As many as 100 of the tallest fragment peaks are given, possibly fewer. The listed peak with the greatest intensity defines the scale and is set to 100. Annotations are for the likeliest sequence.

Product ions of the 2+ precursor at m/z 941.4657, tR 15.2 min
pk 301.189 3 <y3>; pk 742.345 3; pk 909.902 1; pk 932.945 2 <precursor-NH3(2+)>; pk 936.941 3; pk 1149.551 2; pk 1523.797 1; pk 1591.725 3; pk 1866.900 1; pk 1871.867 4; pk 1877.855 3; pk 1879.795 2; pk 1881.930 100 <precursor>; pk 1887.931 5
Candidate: KDGTPQPWLEDGGSIPGK [60%]

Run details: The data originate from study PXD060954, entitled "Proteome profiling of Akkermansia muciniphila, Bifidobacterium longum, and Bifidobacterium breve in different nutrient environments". The sample under study is from Akkermansia muciniphila ATCC BAA-835. The sample: strain: ATCC BAA-835; treatment: monoculture; medium: BHI base medium; material: cell pellet; time: 24 h. The protease here was trypsin. The mass spectrometer was timsTOF Pro.